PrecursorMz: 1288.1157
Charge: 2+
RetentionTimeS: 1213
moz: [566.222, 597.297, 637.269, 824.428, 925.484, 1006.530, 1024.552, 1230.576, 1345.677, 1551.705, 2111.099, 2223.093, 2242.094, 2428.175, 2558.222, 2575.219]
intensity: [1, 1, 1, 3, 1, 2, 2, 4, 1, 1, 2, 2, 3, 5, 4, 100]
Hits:
- (+26.02)-TQVNQNITVTGYPGDKPVATMWE: 0.35
Observed mass: 2574.217 Da
Fragment ions:
566.222,y(4)
637.269,y(5)
1230.576,y(11)
1551.705,y(14)
597.297,b(5)
824.428,b(7)
925.484,b(8)
1024.552,b(9)
1345.677,b(12)
2111.099,b(20)
2242.094,b(21)
2428.175,b(22)
1006.530,b(9)-H2O

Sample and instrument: The sample was sourced from Caenorhabditis elegans. The study tests whether the C. elegans METTL13 ortholog METL-13 methylates elongation factor EEF-1A at the N-terminal G2 and at K55, as the human enzyme does. EEF-1A was enriched from wild-type and metl-13(tm6870) mutant worm extracts, and its methylation was measured by LC-MS/MS. Proteolysis was carried out with Glu-C.